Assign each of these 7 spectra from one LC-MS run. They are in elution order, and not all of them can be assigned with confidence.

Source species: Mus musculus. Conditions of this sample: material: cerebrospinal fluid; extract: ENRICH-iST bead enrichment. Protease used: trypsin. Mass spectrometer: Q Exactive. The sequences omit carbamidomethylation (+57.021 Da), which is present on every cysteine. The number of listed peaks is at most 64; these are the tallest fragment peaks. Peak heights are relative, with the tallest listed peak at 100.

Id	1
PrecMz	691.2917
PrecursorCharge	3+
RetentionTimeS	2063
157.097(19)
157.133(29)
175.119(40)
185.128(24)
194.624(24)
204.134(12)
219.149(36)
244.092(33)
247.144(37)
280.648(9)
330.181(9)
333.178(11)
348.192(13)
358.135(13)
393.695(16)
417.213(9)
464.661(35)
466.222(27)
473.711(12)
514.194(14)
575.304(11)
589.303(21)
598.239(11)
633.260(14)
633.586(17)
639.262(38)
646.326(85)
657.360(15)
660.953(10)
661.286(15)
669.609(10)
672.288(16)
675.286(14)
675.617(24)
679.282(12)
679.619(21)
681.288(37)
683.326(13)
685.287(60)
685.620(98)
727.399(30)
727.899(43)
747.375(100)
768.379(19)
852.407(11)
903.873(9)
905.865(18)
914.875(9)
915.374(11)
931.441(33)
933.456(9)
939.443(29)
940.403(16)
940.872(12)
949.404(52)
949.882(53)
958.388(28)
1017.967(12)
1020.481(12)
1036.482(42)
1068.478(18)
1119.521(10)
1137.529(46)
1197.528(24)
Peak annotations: 175.119 is y1 +R | 194.624 is y3++ +GR | 280.648 is y5++ +GD | 393.695 is y7++ +PE | 473.711 is y8++ +C | 914.875 is y16++ | 958.388 is y17++ +S | 639.262 is y17+++ | 672.288 is y18+++ +V | 157.097 is b2 +GV | 768.379 is y7-H2O | 905.865 is y16-H2O++ | 949.882 is y17-NH3++ | 940.872 is b18-NH3++ | 685.287 is parent-H2O+++ | 685.620 is parent-NH3+++ | 915.374 is y16++ isotope
Sequences that fit: {"GVSGSCNIDVVCPEGDGRR with a calcium ion in place of two protons (+37.947 Da); the site is not settled": "40%"}
Measured neutral mass: 2070.853 Da

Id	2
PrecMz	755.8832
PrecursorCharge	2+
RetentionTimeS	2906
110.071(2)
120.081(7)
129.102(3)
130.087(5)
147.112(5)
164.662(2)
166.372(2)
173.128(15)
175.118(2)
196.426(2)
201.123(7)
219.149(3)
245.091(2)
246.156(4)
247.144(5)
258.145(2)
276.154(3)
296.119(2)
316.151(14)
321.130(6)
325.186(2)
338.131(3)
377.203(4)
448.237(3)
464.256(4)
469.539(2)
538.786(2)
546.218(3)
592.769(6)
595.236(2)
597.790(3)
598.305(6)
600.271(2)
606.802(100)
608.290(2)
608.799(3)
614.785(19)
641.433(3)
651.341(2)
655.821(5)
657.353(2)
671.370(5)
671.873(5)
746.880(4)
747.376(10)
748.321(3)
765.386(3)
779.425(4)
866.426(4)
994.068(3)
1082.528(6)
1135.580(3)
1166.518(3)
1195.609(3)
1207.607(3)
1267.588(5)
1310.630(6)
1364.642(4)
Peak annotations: 147.112 is y1 +K | 276.154 is y2 +E | 377.203 is y3 +T | 448.237 is y4 +A | 1082.528 is y10 | 1195.609 is y11 +L | 598.305 is y11++ | 1310.630 is y12 +D | 655.821 is y12++ | 201.123 is b2 +SL | 316.151 is b3 +D | 1364.642 is b13 | 129.102 is y1-H2O | 130.087 is y1-NH3 | 258.145 is y2-H2O | 173.128 is a2 | 746.880 is parent-H2O++ | 747.376 is parent-NH3++
Sequences that fit: {"SLDLSTDPVLATEK with a sodium ion in place of a proton (+21.982 Da) (unlocalised)": "90%"}
Measured neutral mass: 1509.752 Da

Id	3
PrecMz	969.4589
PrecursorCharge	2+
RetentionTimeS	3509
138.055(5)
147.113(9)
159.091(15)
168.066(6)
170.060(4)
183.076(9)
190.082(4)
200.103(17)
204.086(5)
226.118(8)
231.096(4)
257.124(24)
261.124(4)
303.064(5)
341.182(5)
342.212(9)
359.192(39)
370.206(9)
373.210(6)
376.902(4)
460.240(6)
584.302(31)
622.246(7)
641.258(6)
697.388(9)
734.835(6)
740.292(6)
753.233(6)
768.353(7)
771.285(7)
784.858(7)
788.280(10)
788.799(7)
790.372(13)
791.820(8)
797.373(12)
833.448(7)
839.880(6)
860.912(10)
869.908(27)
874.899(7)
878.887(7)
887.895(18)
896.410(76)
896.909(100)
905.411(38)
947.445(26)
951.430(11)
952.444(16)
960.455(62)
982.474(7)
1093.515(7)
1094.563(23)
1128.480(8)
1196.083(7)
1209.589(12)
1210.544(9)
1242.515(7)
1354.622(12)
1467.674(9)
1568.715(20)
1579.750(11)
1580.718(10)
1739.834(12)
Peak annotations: 147.113 is y1 +K | 359.192 is y3 +PD | 584.302 is y5 +PQ | 697.388 is y6 +L | 1209.589 is y10 | 1467.674 is y12 +EE | 1568.715 is y13 +T | 784.858 is y13++ | 869.908 is y15++ +GL | 200.103 is b2 +AQ | 257.124 is b3 +G | 370.206 is b4 +L | 1354.622 is b12 | 1579.750 is b14 +PQ | 341.182 is y3-H2O | 860.912 is y15-H2O++ | 183.076 is b2-NH3 | 342.212 is a4 | 960.455 is parent-H2O++
Sequences that fit: {"AQGLTEEDIVFLPQPDK, carrying a calcium ion in place of two protons (+37.947 Da) at an undetermined site": "90%"}
Measured neutral mass: 1936.903 Da

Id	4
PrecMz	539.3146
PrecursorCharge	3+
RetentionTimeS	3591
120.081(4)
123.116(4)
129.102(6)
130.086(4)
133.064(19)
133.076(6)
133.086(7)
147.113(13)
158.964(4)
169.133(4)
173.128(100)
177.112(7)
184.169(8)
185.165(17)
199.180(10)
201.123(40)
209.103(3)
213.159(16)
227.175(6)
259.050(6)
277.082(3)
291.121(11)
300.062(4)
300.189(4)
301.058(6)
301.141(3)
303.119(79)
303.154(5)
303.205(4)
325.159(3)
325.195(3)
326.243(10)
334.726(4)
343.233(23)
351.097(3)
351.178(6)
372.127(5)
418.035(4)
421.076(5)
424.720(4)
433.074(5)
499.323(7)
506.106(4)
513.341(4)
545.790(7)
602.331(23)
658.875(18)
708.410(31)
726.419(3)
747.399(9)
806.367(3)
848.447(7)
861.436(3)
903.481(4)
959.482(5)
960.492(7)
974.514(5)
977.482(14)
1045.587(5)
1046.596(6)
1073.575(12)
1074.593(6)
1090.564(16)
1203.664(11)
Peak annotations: 147.113 is y1 +K | 343.233 is y3 +PV | 513.341 is y5 +GI | 747.399 is y7 +PD[+21.9819] | 848.447 is y8 +T | 977.482 is y9 +E | 1090.564 is y10 +I | 545.790 is y10++ | 1203.664 is y11 +L | 602.331 is y11++ | 658.875 is y12++ +I | 708.410 is y13++ +V | 201.123 is b2 +TV | 300.189 is b3 +V | 129.102 is y1-H2O | 130.086 is y1-NH3 | 959.482 is y9-H2O | 173.128 is a2 | 185.165 is internal VI-CO | 199.180 is internal IL-CO | 213.159 is internal VI | 227.175 is internal IL | 326.243 is internal VIL
Sequences that fit: {"TVVILIETPDGIPVK with a sodium ion in place of a proton (+21.982 Da) (unlocalised)": "90%"}
Measured neutral mass: 1614.922 Da

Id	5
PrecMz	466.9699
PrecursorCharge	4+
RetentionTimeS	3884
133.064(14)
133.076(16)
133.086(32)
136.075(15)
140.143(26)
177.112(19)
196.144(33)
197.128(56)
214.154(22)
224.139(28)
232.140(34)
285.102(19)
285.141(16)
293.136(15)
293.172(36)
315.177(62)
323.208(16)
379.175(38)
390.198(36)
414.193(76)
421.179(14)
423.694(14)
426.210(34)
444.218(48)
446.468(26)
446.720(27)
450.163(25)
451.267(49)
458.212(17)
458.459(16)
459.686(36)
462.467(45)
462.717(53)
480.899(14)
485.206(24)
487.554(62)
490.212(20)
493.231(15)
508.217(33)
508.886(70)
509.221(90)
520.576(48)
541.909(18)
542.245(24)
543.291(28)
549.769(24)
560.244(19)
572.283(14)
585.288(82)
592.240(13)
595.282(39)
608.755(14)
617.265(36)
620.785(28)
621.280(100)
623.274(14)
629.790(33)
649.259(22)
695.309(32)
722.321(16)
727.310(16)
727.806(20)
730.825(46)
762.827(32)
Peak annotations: 232.140 is y2 +GR | 379.175 is y3 +M[+15.9949] | 508.217 is y4 +E | 592.240 is y9++ | 649.259 is y10++ +N | 727.310 is y12++ +GV | 762.827 is y13++ +A | 315.177 is y3-CH4SO | 444.218 is y4-CH4SO | 490.212 is y4-H2O | 543.291 is y5-CH4SO | 560.244 is y9-CH4SO++ | 617.265 is y10-CH4SO++ | 695.309 is y12-CH4SO++ | 730.825 is y13-CH4SO++ | 224.139 is b2-H2O | 323.208 is b3-H2O | 451.267 is b5-H2O | 214.154 is a2 | 462.467 is parent-H2O++++ | 462.717 is parent-NH3++++ | 136.075 is immonium Y | 727.806 is y12++ isotope
Sequences that fit: {"QLVAGVNYFLDVEM[+15.9949]GR plus a calcium ion in place of two protons (+37.947 Da), site not determined": "40%"}
Measured neutral mass: 1863.850 Da

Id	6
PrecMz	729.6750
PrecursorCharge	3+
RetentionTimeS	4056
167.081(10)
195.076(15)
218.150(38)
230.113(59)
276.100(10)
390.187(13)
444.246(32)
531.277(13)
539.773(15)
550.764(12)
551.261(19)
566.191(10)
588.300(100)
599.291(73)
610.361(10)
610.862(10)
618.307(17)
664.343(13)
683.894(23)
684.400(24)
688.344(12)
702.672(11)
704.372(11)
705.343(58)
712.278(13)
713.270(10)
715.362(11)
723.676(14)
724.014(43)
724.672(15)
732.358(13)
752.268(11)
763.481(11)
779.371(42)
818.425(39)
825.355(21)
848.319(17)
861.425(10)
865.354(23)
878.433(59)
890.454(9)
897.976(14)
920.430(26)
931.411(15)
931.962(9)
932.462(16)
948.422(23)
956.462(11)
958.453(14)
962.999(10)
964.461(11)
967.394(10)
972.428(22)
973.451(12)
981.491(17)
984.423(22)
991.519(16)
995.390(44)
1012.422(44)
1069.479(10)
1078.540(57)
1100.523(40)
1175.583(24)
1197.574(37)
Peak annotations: none
Sequences that fit: no peptide assigned
Measured neutral mass: 2186.003 Da

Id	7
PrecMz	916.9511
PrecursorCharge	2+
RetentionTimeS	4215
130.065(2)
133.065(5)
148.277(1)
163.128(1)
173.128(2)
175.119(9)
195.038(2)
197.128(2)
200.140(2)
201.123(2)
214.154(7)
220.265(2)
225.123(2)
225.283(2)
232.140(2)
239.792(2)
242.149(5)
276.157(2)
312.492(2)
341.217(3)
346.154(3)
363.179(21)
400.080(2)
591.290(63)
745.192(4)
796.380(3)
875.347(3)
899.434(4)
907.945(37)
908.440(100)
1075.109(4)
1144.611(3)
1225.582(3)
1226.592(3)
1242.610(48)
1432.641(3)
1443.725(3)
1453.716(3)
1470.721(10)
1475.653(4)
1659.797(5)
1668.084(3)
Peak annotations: 175.119 is y1 +R | 232.140 is y2 +G | 363.179 is y3 +M | 591.290 is y5 +VE | 796.380 is y14++ | 242.149 is b2 +QL | 341.217 is b3 +V | 1242.610 is b11 | 1470.721 is b13 +VE | 346.154 is y3-NH3 | 1475.653 is y13-NH3 | 225.123 is b2-NH3 | 1225.582 is b11-NH3 | 214.154 is a2 | 907.945 is parent-H2O++ | 908.440 is parent-NH3++ | 1226.592 is b11-NH3 isotope
Sequences that fit: {"QLVAGVNYFLDVEMGR plus a sodium ion in place of a proton (+21.982 Da), site not determined": "40%"}
Measured neutral mass: 1831.888 Da